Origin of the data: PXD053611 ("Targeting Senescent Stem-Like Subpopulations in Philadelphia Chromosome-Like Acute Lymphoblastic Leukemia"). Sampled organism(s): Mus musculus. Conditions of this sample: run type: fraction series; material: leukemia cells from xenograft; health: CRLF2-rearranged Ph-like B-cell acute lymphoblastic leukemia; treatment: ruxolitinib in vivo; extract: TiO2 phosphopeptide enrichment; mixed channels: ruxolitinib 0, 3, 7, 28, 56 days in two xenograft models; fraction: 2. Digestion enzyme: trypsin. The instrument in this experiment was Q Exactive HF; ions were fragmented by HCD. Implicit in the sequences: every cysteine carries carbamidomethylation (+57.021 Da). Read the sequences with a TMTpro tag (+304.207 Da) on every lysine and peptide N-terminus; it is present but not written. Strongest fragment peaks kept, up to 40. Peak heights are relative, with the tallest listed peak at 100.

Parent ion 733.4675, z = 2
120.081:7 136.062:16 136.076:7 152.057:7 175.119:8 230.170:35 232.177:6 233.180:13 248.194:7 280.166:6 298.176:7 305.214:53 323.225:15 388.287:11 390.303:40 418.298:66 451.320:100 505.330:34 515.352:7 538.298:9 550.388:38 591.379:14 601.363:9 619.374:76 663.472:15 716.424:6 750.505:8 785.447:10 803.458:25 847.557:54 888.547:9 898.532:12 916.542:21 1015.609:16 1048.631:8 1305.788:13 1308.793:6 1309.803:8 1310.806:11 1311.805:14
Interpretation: LSNPSLVK
Assignment confidence: very strong, 99%
Modified residues: only the fixed ones
Backbone bonds with an ion: 7 of 7
Taxon: Mus musculus
Observed mass: 1464.920 Da
Order not fixed by the main ion series: none
Annotation:
451.320,y1
550.388,y2
663.472,y3
750.505,y4
847.557,y5
1048.631,y7
418.298,b1
505.330,b2
619.374,b3
716.424,b4
803.458,b5
916.542,b6
1015.609,b7
601.363,b3-H2O
785.447,b5-H2O
898.532,b6-H2O
390.303,a1
591.379,a3
888.547,a6
280.166,internal-PSL-H2O
298.176,internal-PSL
305.214,cleaved tag